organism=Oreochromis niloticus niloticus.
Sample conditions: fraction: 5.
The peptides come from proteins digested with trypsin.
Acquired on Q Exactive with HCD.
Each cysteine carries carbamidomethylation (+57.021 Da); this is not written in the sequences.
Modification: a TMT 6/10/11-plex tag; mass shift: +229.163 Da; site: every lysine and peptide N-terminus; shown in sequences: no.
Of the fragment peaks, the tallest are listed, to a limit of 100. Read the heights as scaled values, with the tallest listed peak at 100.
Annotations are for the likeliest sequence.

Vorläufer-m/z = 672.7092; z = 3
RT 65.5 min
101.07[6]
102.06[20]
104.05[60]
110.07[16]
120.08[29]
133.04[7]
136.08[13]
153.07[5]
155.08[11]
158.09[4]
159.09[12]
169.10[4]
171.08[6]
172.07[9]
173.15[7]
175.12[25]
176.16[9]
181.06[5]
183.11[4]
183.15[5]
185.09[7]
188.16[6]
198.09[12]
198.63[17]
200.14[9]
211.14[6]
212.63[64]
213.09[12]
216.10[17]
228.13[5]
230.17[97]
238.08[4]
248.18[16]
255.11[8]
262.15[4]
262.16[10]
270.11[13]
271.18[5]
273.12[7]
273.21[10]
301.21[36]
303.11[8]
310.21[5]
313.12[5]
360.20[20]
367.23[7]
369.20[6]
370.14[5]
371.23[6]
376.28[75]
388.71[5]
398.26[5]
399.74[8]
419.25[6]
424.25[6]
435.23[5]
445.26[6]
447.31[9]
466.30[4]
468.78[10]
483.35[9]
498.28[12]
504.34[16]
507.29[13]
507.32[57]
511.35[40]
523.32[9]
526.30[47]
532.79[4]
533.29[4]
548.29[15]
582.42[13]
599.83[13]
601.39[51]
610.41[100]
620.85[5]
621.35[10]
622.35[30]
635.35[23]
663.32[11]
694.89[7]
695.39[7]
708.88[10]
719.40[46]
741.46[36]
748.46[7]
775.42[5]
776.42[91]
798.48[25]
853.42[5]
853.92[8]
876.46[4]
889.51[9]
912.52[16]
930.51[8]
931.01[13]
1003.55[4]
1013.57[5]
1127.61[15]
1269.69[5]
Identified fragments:
376.28 → y(1) +K
507.32 → y(2) +M
622.35 → y(3) +D
719.40 → y(4) +P
360.20 → y(4)++
776.42 → y(5) +G
388.71 → y(5)++
889.51 → y(6) +I
1003.55 → y(7) +N
301.21 → b(1) +A
398.26 → b(2) +P
511.35 → b(3) +L
610.41 → b(4) +V
741.46 → b(5) +M
798.48 → b(6) +G
912.52 → b(7) +N
1013.57 → b(8) +T
1127.61 → b(9) +N
273.21 → a(1)
483.35 → a(3)
582.42 → a(4)
155.08 → GP internal
172.07 → GN internal
183.15 → PL-CO internal
185.09 → PD-CO internal
198.09 → NT-H2O internal
200.14 → NI-CO internal
211.14 → PL internal
213.09 → PD internal
216.10 → NT internal
228.13 → NI internal
255.11 → GNT-H2O internal
270.11 → GPD internal
273.12 → GNT internal
303.11 → MGN internal
310.21 → PLV internal
104.05 → imm(M)
230.17 → intact tag
Best candidate: APLVMGNTNIGPDMK
Match probability: 0.99
Modified residues: only the fixed ones
Formula: C82[13C]8H152N20[15N]2O25S2
Error: +5.4 ppm
Bonds covered: 14 of 14
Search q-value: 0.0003